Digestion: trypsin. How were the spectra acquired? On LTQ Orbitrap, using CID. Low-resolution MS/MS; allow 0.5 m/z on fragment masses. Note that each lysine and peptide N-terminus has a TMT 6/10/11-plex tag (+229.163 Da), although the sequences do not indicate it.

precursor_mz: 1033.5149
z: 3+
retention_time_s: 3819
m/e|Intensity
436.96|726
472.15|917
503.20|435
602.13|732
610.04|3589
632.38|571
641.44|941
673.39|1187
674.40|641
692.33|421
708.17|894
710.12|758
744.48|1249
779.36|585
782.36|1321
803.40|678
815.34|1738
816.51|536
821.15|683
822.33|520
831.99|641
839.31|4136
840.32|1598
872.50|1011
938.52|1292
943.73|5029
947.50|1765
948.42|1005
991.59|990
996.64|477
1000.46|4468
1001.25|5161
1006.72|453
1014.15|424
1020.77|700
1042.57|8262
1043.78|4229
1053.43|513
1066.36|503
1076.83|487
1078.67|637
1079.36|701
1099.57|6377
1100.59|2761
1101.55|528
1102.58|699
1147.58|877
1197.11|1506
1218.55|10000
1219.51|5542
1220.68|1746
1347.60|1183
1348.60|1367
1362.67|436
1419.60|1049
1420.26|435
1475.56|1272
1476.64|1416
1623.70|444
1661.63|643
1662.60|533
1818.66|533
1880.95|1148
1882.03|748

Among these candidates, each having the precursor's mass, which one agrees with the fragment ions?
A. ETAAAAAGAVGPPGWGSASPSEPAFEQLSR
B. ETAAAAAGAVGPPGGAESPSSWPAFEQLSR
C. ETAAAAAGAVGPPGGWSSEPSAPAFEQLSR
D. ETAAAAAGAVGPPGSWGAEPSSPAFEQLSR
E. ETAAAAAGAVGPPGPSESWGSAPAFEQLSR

Selected: D, ETAAAAAGAVGPPGSWGAEPSSPAFEQLSR. b and y ions matched to peaks: 20 for A, 16 for B, 16 for C, 23 for D and 17 for E.

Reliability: firm, 99%
Fragment matches:
1218.55  y11
1042.57  b10
1099.57  b11
1219.51  y11 13C
1000.46  y19 2+
610.04  y11 2+
1100.59  b11 13C
947.50  y8
815.34  b7
1476.64  y14 13C
1475.56  y14
744.48  b6
673.39  b5
1347.60  y12
1880.95  b19
1419.60  b28 2+ or b15-H2O
872.50  b8
948.42  y8 13C
991.59  y19-H2O 2+
1882.03  b19 13C
803.40  b16-H2O 2+
1661.63  y15
1078.67  y21 2+
779.36  y6
632.38  y5
816.51  b7 13C
1662.60  y15 13C
1076.83  b22 2+
1623.70  b16
1362.67  b27 2+